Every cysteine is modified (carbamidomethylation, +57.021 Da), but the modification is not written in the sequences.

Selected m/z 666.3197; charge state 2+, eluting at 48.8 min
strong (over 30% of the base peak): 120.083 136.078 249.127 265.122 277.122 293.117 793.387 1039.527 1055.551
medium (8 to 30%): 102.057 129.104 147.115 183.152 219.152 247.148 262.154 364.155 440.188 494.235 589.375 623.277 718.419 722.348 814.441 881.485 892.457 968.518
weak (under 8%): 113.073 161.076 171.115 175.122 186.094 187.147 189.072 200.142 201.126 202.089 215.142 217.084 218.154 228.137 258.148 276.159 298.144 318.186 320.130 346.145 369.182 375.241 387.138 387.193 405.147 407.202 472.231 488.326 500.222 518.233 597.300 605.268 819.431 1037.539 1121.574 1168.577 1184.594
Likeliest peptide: YEFVAVESMEK - 99%
Mods: none
Molecular formula: C60H90N12O20S
Mass error: +10.0 ppm
Intensity explained: 60%
Cleavages seen: 10 of 10
Protein: Peptidase T (pepT, A0A2R8A0R2)
Location: 384-394
Fragment annotation: immonium F (120.08) | b_2 (293.12) | immonium Y (136.08) | a_2 (265.12) | y_7 (793.39) | y_9 (1039.53) | b_3 (440.19) | int FV-CO (219.15) | y_8 (892.46) | y_6 (722.35) | y_4 (494.24) | y_5 (623.28) | y_1-H2O (129.10) | immonium E (102.06) | y_1 (147.12) | int FV (247.15) | y_10 (1168.58) | y_3 (407.20) | int ES (217.08) | int FVA (318.19) | y_2 (276.16) | y_2-H2O (258.15) | int VA (171.12) | int AVES (387.19) | y_5-H2O (605.27)
Likely interfering peptide: FESSYETLLSR (2+, m/z 666.34): y_1 (175.12) | y_2 (262.15) | b_2 (277.12) | b_3 (364.16) | y_3 (375.24) | y_4 (488.33) | y_5 (589.38) | y_6 (718.42) | y_7 (881.49) | y_8 (968.52) | y_9 (1055.55) | y_10 (1184.59)

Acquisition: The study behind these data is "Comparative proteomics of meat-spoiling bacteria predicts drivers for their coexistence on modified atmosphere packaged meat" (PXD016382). The sample: material: bacterial cells; medium: meat simulation medium; time: exponential growth phase. The protein sample was treated with trypsin for digestion. Mass spectrometer Q Exactive HF-X, fragmentation HCD.